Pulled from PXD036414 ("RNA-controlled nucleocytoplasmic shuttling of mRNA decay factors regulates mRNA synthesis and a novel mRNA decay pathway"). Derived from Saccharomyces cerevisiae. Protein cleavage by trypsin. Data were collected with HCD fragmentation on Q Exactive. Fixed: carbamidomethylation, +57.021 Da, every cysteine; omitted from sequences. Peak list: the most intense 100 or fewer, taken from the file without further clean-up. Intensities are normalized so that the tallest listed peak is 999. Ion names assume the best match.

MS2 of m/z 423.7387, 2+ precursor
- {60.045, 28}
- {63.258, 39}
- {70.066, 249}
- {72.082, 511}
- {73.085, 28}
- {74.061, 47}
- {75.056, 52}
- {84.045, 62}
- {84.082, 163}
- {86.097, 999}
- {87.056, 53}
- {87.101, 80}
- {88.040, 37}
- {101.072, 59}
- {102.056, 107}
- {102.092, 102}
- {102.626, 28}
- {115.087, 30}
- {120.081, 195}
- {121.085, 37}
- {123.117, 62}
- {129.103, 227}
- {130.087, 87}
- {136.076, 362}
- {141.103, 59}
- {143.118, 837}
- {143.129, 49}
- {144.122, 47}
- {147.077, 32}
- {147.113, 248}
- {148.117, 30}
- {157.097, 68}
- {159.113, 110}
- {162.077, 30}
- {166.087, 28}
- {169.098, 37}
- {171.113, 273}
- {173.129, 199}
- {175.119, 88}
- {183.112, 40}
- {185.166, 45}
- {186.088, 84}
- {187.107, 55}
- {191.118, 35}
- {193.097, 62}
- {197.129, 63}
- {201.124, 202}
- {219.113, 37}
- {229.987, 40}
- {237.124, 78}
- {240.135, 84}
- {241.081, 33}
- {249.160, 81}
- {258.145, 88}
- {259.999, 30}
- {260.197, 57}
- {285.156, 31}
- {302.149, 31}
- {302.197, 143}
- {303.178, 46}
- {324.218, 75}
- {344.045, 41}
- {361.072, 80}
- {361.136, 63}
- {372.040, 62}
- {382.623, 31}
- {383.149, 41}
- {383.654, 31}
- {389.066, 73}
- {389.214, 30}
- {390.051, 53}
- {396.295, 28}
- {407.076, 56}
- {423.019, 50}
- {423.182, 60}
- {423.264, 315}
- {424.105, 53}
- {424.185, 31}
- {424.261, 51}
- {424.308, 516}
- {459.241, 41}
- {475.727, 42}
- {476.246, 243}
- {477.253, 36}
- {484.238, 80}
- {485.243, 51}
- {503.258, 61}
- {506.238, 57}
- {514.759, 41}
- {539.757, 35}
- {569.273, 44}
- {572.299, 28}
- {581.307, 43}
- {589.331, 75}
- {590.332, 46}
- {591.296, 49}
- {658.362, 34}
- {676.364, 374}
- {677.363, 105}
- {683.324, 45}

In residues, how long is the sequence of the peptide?
9 residues long.

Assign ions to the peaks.
147.113 y1; 389.214 y4; 476.246 y5; 589.331 y6; 676.364 y7; 171.113 b2; 258.145 b3; 572.299 b7; 129.103 y1-H2O; 130.087 y1-NH3; 240.135 b3-H2O; 143.118 a2; 60.045 immonium S; 84.045 immonium Q-NH3; 84.082 immonium K-NH3; 86.097 immonium L/I; 101.072 immonium Q; 87.101 immonium L/I 13C; 144.122 a2 13C; 148.117 y1 13C; 477.253 y5 13C; 590.332 y6 13C; 677.363 y7 13C

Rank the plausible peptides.
1. GISLSGGQK | very high, 99%

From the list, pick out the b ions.
b2, b3 and b7.

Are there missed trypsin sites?
No, none.

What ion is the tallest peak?
The ion at m/z 86.097 is immonium L/I, corresponding to the immonium ion of leucine or isoleucine.